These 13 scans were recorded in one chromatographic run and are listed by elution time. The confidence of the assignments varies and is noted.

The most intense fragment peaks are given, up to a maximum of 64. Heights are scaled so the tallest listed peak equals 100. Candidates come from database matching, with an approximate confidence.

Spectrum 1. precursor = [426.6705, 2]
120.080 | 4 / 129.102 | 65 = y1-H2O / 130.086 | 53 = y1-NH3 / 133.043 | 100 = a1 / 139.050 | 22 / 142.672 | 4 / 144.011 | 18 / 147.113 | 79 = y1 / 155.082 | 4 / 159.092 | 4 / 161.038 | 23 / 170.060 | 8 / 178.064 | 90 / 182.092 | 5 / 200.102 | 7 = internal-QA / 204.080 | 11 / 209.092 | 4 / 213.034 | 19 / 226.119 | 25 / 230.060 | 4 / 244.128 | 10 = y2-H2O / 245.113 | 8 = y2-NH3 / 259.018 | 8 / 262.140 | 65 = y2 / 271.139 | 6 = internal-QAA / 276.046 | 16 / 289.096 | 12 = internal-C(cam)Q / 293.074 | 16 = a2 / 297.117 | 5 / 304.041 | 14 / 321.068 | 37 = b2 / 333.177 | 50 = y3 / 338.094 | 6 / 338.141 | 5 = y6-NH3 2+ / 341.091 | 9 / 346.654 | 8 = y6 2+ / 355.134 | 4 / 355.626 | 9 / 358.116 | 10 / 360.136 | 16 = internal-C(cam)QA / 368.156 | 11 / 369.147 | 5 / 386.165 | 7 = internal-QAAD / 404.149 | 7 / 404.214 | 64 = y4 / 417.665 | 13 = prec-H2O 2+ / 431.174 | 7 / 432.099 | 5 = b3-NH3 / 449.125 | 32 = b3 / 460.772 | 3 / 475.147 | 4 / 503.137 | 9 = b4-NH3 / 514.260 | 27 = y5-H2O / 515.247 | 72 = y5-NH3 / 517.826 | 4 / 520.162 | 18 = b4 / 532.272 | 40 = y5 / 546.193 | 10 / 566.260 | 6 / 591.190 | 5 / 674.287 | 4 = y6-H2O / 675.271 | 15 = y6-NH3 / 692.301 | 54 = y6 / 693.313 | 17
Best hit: C(cam)C(cam)QAADK (prob. 0.99)
Modified residues: carbamidomethylation on C1 and carbamidomethylation on C2
Elemental formula: C31H53N11O13S2
Calculated monoisotopic mass: 851.3266 Da

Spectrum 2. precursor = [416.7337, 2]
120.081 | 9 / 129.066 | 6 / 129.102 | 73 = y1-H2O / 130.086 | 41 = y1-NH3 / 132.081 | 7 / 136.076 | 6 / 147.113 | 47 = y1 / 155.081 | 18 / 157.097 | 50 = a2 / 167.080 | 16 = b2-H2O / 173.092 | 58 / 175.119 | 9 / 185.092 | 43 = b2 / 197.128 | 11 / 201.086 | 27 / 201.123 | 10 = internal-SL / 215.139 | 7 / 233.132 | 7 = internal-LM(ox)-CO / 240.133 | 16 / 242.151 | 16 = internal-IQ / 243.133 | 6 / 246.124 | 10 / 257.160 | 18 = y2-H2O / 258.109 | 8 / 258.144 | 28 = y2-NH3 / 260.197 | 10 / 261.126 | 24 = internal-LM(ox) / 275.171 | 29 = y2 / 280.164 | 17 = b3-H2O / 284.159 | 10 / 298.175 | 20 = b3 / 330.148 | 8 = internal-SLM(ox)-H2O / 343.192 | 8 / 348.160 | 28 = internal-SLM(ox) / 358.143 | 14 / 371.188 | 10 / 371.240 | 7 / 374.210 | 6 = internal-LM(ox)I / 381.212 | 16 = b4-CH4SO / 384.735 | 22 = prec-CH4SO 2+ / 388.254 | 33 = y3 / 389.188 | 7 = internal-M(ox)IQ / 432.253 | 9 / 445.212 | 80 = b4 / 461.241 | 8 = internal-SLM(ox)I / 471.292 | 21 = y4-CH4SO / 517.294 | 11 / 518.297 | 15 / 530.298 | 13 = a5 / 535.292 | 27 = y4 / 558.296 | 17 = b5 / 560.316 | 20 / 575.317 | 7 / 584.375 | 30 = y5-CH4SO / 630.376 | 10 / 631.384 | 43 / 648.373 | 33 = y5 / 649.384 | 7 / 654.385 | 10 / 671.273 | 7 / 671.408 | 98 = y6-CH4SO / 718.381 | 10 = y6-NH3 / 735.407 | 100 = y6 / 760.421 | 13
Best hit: PSLM(ox)IQK (prob. 0.99)
Modified residues: oxidation on M4
Elemental formula: C36H65N9O11S
Calculated monoisotopic mass: 831.4524 Da

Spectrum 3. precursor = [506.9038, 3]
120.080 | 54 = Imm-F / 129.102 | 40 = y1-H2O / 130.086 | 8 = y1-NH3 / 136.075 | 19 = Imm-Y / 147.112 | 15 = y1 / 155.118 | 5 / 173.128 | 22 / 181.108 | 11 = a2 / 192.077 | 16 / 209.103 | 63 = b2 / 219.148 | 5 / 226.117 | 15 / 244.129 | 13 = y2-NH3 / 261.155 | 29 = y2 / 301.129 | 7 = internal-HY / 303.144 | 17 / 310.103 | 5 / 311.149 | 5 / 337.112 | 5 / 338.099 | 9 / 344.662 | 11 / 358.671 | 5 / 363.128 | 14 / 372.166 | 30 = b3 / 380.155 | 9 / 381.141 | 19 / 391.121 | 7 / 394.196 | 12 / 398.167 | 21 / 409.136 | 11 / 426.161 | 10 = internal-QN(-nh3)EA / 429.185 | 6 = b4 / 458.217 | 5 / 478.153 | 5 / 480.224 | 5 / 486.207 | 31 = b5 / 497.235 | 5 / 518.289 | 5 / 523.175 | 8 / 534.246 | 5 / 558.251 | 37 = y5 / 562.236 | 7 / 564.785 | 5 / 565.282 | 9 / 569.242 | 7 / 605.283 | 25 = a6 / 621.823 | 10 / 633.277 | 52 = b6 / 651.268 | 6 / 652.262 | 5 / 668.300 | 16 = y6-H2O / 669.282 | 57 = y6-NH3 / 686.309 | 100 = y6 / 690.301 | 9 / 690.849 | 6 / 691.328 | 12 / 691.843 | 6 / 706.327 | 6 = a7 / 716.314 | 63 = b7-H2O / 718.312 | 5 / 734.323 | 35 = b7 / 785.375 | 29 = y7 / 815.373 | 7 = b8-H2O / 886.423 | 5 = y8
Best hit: AHYGGFTVQN(-nh3)EANK (prob. 0.60); or AHYGGFTVQNEAN(-nh3)K (prob. 0.10)
The site of the modification is ambiguous.

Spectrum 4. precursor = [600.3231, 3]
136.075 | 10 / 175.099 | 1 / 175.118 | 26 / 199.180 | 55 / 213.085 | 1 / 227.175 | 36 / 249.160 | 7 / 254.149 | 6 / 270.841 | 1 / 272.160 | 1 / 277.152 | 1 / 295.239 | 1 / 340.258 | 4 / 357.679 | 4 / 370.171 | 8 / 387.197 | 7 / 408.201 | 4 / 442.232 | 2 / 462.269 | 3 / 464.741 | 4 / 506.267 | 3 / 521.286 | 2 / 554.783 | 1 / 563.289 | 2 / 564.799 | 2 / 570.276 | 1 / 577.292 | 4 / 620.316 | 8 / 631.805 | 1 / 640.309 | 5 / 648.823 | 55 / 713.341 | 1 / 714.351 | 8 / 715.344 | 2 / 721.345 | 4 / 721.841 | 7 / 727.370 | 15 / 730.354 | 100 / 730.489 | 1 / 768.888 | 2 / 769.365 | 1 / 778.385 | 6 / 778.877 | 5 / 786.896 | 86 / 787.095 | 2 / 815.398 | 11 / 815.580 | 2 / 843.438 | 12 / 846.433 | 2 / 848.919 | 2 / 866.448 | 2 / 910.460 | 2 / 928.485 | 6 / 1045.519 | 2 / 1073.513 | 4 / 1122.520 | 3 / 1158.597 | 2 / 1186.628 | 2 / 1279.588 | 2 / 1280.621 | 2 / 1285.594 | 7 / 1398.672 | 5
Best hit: not identified

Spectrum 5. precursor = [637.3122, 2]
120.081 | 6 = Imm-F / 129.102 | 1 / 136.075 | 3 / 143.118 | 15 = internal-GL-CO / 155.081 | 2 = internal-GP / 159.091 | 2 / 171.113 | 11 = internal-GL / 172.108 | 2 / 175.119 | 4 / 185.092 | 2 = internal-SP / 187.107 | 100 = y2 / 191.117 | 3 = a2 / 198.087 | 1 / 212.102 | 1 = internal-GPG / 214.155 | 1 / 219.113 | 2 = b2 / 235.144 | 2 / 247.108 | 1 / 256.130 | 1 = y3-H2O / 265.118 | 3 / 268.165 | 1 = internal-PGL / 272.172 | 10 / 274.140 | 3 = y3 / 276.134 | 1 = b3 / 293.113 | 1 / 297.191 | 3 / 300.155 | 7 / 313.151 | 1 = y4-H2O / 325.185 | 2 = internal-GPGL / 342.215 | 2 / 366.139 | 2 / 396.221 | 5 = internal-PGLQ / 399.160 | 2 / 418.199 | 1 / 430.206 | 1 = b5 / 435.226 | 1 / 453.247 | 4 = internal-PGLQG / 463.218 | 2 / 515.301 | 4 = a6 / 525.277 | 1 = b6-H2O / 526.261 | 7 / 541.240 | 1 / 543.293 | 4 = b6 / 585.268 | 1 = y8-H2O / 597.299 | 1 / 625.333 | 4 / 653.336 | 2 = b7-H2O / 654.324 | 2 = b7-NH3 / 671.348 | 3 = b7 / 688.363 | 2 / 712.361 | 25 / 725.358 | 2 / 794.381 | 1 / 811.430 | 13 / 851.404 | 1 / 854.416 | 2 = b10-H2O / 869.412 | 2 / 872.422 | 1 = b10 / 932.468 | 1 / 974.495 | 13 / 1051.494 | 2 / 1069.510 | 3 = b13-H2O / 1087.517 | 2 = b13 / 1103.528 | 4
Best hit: AFGPGLQGGSAGSPA (prob. 0.99)
Modified residues: none
Elemental formula: C55H84N16O19
Calculated monoisotopic mass: 1272.6099 Da

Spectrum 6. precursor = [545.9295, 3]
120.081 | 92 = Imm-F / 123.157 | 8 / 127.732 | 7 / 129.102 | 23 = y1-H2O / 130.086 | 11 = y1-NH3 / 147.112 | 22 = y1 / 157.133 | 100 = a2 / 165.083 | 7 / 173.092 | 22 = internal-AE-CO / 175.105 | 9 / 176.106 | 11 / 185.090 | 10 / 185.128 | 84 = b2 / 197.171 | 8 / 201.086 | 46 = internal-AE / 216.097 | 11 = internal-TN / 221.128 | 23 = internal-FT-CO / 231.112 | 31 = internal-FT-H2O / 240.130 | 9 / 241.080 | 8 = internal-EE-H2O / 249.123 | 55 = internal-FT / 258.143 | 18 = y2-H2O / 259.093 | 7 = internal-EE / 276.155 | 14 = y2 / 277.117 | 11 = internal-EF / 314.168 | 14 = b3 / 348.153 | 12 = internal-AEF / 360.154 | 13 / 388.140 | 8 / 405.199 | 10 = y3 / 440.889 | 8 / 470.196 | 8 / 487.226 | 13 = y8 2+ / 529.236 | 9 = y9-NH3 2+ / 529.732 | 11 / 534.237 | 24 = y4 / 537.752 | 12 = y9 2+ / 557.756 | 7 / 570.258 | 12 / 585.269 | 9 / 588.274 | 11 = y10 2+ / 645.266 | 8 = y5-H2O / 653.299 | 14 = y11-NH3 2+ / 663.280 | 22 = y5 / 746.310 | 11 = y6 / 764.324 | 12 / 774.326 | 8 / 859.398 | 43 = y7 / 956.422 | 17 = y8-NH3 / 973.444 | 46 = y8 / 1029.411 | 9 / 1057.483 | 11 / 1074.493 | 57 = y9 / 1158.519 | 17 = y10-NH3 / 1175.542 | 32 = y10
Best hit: IAEFTTNLT(-h2o)EEEEK (prob. 0.80)

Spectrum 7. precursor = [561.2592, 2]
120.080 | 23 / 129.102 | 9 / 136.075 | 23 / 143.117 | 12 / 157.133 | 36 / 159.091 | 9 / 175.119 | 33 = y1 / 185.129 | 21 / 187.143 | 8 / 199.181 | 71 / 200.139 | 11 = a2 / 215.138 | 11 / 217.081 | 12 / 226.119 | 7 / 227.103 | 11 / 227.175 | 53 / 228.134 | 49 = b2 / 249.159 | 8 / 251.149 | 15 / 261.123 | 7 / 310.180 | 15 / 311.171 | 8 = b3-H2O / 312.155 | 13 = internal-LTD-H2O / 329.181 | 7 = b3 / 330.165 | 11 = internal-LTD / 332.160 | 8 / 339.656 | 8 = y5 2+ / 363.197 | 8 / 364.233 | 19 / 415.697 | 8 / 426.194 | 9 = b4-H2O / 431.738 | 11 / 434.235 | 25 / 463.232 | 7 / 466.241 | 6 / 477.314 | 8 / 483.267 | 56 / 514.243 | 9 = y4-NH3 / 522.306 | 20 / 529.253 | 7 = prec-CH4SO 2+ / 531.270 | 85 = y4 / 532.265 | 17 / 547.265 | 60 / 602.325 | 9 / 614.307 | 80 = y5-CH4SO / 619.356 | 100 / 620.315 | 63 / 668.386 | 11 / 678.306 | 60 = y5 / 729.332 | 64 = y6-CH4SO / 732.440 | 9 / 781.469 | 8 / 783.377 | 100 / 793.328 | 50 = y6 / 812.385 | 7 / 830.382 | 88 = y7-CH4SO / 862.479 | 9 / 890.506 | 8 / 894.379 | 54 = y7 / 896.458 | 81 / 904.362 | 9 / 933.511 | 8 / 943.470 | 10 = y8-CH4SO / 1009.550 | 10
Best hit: (carb)-ALTDM(ox)PQMR (prob. 0.50); or (carb)-ALTDMPQM(ox)R (prob. 0.35)
The site of the modification is ambiguous.

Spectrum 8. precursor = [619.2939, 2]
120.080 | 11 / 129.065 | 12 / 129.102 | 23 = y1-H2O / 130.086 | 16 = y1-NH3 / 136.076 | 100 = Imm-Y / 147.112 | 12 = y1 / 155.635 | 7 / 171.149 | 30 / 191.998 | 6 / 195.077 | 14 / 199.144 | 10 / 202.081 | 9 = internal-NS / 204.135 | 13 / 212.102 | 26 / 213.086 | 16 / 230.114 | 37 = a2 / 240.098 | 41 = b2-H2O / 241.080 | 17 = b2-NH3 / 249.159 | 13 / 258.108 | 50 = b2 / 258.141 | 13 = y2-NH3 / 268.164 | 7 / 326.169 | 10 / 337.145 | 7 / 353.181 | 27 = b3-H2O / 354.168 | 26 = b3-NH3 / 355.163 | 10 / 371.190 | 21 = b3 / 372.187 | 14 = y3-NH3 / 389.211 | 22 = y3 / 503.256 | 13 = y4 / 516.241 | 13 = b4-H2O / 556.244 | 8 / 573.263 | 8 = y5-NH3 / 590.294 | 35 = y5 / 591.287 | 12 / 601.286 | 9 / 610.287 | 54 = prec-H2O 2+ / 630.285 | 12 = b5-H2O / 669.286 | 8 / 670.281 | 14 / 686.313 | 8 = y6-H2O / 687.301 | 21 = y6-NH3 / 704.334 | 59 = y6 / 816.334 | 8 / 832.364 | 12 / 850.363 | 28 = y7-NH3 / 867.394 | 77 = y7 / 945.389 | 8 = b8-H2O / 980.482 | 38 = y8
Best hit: QEIYNSNNQK (prob. 0.99)
Modified residues: none
Elemental formula: C51H80N16O20
Calculated monoisotopic mass: 1236.5735 Da

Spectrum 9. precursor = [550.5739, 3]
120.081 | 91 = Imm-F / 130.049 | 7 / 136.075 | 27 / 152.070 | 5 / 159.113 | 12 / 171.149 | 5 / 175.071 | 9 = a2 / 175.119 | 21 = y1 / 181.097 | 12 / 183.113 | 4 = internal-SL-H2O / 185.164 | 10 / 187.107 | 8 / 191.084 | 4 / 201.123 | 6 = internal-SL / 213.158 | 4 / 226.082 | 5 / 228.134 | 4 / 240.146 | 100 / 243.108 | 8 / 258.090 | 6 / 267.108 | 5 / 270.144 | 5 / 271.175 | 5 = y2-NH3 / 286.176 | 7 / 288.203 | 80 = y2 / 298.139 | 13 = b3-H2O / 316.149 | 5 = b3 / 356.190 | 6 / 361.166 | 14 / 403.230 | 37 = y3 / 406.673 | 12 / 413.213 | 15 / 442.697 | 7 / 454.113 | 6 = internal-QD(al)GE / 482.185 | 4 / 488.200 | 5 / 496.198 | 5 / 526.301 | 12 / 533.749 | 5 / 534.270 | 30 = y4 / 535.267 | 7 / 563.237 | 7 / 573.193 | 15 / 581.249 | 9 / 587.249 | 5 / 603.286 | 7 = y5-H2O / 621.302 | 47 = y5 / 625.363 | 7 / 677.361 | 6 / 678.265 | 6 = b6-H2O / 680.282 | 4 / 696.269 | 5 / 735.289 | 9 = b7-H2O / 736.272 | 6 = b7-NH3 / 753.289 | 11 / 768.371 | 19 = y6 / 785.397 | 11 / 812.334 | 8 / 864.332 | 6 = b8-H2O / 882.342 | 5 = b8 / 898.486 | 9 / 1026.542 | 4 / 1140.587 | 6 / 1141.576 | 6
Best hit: DSLLQDGEFSMDLR and an aluminium ion in place of three protons (+23.958 Da), position not fixed by the fragments (prob. 0.90)

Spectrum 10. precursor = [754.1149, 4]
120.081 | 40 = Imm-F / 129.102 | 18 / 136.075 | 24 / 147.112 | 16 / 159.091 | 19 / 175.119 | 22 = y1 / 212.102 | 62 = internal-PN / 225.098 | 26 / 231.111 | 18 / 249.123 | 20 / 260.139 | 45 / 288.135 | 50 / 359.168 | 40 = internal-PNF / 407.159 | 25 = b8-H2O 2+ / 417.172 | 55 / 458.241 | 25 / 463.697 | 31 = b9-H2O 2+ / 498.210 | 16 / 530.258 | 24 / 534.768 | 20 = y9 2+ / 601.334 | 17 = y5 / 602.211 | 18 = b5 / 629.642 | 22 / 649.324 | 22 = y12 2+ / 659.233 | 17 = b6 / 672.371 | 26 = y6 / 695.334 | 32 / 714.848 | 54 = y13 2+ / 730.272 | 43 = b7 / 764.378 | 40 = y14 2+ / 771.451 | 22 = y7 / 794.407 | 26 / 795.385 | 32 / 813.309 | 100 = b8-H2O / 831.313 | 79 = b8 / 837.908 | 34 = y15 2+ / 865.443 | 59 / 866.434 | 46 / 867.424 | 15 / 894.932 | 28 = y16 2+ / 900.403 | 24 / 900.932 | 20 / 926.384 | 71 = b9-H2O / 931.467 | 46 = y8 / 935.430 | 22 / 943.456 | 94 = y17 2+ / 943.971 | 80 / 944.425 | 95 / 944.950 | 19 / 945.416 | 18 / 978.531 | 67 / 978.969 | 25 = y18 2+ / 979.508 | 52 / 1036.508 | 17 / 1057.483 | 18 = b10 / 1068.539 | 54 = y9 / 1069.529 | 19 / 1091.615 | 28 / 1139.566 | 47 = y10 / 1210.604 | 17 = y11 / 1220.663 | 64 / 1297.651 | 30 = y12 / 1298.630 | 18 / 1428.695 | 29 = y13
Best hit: (carb)-GGHFC(cam)GATLIAPNFVMSAAHC(cam)VANVNVR (prob. 0.75)

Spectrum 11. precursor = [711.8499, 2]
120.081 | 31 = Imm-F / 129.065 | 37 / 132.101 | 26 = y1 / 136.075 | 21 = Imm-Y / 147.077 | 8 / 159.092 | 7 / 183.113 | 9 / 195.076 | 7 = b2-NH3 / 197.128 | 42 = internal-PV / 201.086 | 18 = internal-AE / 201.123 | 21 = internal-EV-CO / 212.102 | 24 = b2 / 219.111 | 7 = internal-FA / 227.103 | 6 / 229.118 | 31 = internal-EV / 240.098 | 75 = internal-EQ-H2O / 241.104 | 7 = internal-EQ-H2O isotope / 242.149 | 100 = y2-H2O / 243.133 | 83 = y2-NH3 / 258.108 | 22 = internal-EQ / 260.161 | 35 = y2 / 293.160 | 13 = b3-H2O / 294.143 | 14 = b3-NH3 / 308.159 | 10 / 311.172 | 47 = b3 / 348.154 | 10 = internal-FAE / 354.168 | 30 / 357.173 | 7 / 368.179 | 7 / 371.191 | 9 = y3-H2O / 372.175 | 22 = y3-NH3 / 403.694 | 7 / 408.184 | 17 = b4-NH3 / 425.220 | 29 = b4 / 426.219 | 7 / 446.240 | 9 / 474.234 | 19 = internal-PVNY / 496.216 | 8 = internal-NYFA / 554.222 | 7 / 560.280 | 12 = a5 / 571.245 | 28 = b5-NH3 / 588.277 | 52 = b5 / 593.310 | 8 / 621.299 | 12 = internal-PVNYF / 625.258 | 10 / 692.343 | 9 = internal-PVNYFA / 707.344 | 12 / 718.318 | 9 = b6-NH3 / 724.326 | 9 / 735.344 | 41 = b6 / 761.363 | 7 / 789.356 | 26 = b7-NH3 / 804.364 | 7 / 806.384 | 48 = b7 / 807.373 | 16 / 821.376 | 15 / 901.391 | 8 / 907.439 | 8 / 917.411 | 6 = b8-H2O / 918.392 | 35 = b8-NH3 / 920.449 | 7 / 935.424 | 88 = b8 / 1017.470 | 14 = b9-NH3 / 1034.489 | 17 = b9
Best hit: NPVNYFAEVEQI (prob. 0.50); or NPVNYFAEVEQL (prob. 0.50)
The sequence fits with Ile and with Leu.

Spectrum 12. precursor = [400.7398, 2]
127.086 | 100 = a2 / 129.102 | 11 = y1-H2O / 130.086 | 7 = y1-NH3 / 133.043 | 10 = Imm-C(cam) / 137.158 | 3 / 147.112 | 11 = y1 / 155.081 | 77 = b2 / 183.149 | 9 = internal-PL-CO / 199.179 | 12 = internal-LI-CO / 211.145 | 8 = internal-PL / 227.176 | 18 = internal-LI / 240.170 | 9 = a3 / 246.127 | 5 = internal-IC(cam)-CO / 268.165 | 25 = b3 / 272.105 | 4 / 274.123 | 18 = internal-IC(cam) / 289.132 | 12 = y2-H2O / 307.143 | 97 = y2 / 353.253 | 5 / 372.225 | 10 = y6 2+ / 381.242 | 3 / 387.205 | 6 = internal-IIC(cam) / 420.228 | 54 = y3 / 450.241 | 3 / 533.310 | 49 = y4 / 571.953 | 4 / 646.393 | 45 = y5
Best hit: GPLIIC(cam)K (prob. 0.50); or GPLLIC(cam)K (prob. 0.50)
The sequence fits with Ile and with Leu.

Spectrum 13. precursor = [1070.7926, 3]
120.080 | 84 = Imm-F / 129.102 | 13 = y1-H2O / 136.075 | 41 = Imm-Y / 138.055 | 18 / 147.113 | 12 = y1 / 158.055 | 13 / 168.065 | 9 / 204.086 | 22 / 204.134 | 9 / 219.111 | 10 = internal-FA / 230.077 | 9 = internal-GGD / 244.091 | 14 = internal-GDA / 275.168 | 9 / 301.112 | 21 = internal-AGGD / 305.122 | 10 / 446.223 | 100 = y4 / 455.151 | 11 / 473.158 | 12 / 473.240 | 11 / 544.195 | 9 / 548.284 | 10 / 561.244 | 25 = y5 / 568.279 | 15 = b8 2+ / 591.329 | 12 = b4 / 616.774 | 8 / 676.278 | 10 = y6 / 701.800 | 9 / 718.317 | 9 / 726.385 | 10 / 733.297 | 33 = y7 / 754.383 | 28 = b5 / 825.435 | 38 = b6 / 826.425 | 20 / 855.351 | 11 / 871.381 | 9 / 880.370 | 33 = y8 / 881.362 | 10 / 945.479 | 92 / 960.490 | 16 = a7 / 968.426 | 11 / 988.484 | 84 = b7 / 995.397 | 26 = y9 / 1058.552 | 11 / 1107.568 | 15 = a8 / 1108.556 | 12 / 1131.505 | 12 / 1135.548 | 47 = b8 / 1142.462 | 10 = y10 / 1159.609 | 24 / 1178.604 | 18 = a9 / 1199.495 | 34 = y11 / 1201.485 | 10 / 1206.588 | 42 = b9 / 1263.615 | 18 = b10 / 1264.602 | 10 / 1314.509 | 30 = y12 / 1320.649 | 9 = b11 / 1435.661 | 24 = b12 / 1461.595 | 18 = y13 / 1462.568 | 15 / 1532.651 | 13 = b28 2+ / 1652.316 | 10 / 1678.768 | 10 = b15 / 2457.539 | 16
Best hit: (cam)-YRLTYAYFAGGDAGDAFDGFDFGDDPSDK (prob. 0.65)

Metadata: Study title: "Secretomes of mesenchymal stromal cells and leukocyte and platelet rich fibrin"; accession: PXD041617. Sample organism: Homo sapiens. Sample conditions: material: L-PRF conditioned medium; extract: conditioned medium, 3 kDa ultrafiltration. The digesting enzyme was trypsin. Fragment spectra were generated by HCD and measured on LTQ Orbitrap Elite.